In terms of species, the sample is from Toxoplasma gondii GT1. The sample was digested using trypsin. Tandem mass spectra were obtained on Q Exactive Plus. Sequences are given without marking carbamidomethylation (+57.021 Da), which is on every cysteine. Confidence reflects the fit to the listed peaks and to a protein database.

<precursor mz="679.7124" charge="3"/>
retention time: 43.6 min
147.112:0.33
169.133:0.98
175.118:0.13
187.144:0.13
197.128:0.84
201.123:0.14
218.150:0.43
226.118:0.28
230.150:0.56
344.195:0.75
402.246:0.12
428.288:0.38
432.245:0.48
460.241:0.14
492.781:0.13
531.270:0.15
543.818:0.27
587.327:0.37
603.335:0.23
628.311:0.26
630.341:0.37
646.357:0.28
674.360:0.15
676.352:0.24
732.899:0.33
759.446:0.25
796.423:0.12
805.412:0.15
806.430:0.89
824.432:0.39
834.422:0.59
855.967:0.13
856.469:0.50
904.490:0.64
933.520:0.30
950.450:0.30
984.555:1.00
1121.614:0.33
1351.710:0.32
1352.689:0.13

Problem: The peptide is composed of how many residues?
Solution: 18 residues in total.

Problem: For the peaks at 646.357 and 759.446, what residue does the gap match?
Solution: That is a gap of 113.089, so it matches leucine or isoleucine (L/I) (residue mass 113.084).

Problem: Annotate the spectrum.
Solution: 147.112 is y1 +K, 218.150 is y2 +A, 428.288 is y4 +PL, 646.357 is y6 +MS, 759.446 is y7 +I, 984.555 is y9 +PQ, 492.781 is y9++, 1121.614 is y10 +H, 1351.710 is y12 +TE, 676.352 is y12++, 732.899 is y13++ +I, 806.430 is y14++ +F, 855.967 is y15++ +V, 904.490 is y16++ +P, 603.335 is y16+++, 230.150 is b2 +TK, 805.412 is b14++, 201.123 is y2-NH3, 796.423 is b14-H2O++, 169.133 is internal PV-CO, 197.128 is internal PV, 226.118 is internal PQ, 344.195 is internal PVF

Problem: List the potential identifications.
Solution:
- TKPVFITEHPQIMSPLAK - 0.99